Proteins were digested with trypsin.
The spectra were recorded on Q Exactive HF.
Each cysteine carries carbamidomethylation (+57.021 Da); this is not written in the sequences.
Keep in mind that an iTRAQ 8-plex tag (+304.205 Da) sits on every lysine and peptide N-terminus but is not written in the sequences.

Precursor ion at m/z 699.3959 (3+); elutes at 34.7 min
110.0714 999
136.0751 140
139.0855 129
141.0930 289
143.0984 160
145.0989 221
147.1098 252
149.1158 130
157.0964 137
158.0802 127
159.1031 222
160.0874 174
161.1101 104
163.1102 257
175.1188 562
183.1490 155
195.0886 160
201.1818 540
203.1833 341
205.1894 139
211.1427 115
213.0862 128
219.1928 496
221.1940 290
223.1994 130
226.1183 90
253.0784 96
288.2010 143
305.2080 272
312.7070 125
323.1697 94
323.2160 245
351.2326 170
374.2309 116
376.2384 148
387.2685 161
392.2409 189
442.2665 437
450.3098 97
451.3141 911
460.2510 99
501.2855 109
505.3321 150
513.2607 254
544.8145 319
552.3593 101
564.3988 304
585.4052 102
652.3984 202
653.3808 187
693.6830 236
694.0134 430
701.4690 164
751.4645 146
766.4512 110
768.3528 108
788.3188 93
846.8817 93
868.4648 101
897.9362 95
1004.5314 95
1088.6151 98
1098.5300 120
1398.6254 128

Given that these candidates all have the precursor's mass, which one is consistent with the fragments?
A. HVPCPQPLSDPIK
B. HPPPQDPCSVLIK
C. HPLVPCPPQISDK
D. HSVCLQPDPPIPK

HPLVPCPPQISDK, labeled C. Matches (b and y ions) = 3 for A, 3 for B, 9 for C and 2 for D.

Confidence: almost certain
Explained peaks: 110.0714 imm(H), 305.2080 cleaved tag, 323.1697 internal-PPQ, 376.2384 b4²⁺, 442.2665 b1, 451.3141 y1, 544.8145 y7²⁺, 652.3984 b3, 653.3808 y3, 751.4645 b4, 766.4512 y4, 1088.6151 y7